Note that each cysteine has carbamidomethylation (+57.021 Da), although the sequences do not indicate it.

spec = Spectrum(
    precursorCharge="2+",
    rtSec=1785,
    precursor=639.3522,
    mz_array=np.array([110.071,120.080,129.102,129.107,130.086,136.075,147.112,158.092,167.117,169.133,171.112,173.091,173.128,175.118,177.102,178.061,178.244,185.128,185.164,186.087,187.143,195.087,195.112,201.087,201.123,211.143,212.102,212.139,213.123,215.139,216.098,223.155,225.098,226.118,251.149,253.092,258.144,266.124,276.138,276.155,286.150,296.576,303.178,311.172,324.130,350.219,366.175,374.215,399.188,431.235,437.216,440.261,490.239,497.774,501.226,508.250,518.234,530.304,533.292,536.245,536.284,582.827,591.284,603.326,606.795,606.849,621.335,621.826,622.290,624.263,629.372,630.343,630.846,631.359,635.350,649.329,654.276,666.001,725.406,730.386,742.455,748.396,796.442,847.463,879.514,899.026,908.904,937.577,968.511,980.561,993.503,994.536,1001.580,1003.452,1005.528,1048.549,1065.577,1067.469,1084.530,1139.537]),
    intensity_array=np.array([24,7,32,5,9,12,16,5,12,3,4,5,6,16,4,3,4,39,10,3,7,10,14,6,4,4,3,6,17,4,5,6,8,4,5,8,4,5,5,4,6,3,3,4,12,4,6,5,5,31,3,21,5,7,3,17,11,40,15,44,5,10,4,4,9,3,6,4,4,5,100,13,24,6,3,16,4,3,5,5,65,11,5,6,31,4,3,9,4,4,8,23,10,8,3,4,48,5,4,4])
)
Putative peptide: [+42.0106]-AVADHIVVGAGAR (85%)
Molecular formula: C55H92N18O17; Calculated mass: 1276.6888 Da; Bond coverage: 11 of 12; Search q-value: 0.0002; Measured neutral mass: 1276.690 Da; Residues whose order the peaks leave open: G11-A12
Matched peaks: 175.118 = y1, 303.178 = y3, 374.215 = y4, 431.235 = y5, 530.304 = y6, 629.372 = y7, 742.455 = y8, 879.514 = y9, 440.261 = y9 2+, 994.536 = y10, 497.774 = y10 2+, 1065.577 = y11, 533.292 = y11 2+, 582.827 = y12 2+, 213.123 = b2, 399.188 = b4, 536.245 = b5, 649.329 = b6, 748.396 = b7, 847.463 = b8, 158.092 = y1-NH3, 286.150 = y3-NH3, 1048.549 = y11-NH3, 195.112 = b2-H2O, 518.234 = b5-H2O, 730.386 = b7-H2O, 185.128 = a2, 508.250 = a5, 621.335 = a6, 630.343 = precursor-H2O 2+, 171.112 = internal VA, 186.087 = internal GAG, 223.155 = internal HI-CO, 225.098 = internal DH-CO, 251.149 = internal HI, 253.092 = internal DH, 324.130 = internal ADH, 350.219 = internal HIV, 366.175 = internal DHI, 437.216 = internal ADHI, 110.071 = immonium H

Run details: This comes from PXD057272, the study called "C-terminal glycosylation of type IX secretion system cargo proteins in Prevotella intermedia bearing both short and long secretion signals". The sample under study is from Prevotella intermedia ATCC 25611 = DSM 20706. Recorded for this sample: strain: ATCC 25611; medium: brain-heart infusion and tryptic soy broth with hemin, vitamin K and cysteine; time: 24 h growth. Digested with trypsin. Mass spectrometer used: Orbitrap Fusion Lumos.